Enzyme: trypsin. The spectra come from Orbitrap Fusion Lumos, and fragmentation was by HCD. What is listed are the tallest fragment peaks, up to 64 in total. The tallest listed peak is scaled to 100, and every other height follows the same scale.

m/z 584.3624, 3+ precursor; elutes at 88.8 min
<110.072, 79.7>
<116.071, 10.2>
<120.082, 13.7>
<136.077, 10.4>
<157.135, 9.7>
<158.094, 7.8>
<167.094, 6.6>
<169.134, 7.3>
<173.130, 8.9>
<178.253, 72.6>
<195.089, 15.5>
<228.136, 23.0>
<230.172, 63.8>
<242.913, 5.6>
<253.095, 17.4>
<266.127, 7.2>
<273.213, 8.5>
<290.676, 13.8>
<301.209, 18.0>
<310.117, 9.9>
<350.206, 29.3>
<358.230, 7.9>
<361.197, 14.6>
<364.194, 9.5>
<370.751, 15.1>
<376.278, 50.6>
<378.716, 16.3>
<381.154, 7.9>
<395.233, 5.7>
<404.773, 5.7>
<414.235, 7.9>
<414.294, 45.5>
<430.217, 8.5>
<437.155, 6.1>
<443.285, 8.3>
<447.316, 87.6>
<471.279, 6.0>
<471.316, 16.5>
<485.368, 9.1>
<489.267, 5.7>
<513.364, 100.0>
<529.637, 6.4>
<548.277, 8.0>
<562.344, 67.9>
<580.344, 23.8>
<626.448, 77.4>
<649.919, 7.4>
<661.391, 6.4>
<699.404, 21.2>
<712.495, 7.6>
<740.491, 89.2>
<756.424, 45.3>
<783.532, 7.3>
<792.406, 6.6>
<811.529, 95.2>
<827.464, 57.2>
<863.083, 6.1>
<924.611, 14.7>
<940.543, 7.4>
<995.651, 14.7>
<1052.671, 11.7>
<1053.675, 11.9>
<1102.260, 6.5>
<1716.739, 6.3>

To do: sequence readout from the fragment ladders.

For the precursor at m/z 584.3624 in charge state 3+, the neutral mass is 1750.065 Da.

In the y series, reading runs from the C-terminus and begins at water plus a proton (19.018):
y1 376.278: +357.260 = K(+229.16)
y2 447.316: +71.038 = A
y3 562.344: +115.028 = D
y4 699.404: +137.060 = H
y5 756.424: +57.020 = G
y6 827.464: +71.040 = A
y7 940.543: +113.079 = L/I
From the last y ion up to MH+: 810.53 = a gap, not read here

b series from the N-terminal end, starting value H+ (1.007):
b1 301.209: +300.202 = A with the terminal +229.16
b2 414.294: +113.085 = L/I
b3 513.364: +99.070 = V
b4 626.448: +113.084 = L/I
b5 740.491: +114.043 = N
b6 811.529: +71.038 = A
b7 924.611: +113.082 = L/I
b8 995.651: +71.040 = A
b9 1052.671: +57.020 = G

The spectrum is assigned to [TMT6plex]-ALVLNAIAGHDAK[TMT6plex], calculated mass 1750.051 Da. Caveat: nothing in these steps tells L from I.

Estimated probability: 0.99
Fragment annotation: [(513.364, "b3"), (811.529, "b6"), (740.491, "b5"), (447.316, "y2"), (110.072, "immonium H"), (626.448, "b4"), (562.344, "y3"), (230.172, "whole tag"), (827.464, "y6"), (376.278, "y1"), (414.294, "b2"), (756.424, "y5"), (350.206, "y4++"), (228.136, "internal LN"), (699.404, "y4"), (301.209, "b1"), (253.095, "internal HD"), (378.716, "y5++"), (195.089, "internal GH"), (995.651, "b8"), (924.611, "b7"), (1053.675, "b9 iso1"), (1052.671, "b9"), (310.117, "internal GHD"), (485.368, "a3"), (273.213, "a1"), (414.235, "y6++"), (381.154, "internal AGHD"), (712.495, "a5"), (940.543, "y7"), (783.532, "a6"), (266.127, "internal AGH"), (167.094, "internal GH-CO")]